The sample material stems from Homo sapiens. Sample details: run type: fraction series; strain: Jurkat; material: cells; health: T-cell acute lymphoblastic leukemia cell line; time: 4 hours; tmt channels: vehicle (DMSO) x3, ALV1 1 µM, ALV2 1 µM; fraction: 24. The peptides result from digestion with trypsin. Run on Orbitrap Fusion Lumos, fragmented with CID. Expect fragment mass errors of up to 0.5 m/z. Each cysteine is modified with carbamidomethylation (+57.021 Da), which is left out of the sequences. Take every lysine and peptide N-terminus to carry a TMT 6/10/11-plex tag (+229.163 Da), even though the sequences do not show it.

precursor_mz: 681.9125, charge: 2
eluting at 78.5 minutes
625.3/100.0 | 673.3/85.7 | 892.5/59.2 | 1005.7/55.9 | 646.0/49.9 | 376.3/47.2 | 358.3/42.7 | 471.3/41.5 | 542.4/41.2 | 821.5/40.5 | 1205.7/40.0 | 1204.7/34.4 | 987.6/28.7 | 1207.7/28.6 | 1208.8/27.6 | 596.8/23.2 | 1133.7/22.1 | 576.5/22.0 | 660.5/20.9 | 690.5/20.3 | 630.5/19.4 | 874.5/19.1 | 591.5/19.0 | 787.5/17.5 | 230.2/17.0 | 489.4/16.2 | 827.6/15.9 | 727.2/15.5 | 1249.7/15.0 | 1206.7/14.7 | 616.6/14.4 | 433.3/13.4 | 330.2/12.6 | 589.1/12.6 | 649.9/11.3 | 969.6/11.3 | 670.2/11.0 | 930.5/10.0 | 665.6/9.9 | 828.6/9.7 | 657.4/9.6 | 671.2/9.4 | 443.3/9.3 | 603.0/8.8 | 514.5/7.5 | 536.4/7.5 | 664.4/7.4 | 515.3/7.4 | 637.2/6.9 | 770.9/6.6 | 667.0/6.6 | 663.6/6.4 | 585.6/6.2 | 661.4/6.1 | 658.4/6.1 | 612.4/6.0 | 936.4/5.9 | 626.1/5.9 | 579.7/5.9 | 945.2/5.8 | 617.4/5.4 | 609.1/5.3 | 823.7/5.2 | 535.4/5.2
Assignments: 376.3 = y1 +K, 489.4 = y2 +I, 576.5 = y3 +S, 690.5 = y4 +N, 821.5 = y5 +M, 892.5 = y6 +A, 1005.7 = y7 +L, 358.3 = b1 +Q, 471.3 = b2 +L, 542.4 = b3 +A, 787.5 = b5 +MN, 874.5 = b6 +S, 969.6 = b7-H2O, 330.2 = a1, 443.3 = a2, 514.5 = a3, 987.6 = b7 or y7-H2O, 673.3 = p-H2O 2+
Top candidate: QLAMNSIK
Probability correct: 0.99
Chemical formula: C54[13C]8H109N13[15N]2O16S
Monoisotopic mass: 1361.8107 Da
Explained intensity: 45%
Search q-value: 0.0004
Protein's organism: Homo sapiens
Measured neutral mass: 1361.810 Da